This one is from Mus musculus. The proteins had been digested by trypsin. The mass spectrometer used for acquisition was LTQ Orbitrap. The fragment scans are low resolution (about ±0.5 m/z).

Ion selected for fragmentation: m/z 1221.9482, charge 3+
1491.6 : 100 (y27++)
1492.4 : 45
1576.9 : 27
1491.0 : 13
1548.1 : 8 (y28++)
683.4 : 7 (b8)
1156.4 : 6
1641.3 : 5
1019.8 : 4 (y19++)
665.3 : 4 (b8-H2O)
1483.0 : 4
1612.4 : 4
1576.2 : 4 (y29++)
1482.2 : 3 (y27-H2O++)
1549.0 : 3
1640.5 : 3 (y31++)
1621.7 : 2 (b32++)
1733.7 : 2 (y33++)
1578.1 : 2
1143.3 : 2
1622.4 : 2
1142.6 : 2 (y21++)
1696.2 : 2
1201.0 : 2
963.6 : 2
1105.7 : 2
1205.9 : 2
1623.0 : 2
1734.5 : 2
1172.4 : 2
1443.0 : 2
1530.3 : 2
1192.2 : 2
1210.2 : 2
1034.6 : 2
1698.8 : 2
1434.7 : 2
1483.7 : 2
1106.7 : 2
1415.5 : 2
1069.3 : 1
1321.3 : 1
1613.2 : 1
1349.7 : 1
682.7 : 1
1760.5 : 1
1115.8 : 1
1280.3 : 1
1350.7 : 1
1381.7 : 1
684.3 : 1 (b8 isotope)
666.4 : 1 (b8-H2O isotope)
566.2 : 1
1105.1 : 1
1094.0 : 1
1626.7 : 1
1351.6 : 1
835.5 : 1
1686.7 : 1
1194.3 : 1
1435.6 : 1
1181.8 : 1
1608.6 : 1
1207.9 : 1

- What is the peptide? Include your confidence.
  VVADGAGLPGEEWVFVSSKDADLTDAAQTQALFQK (confident, 99%)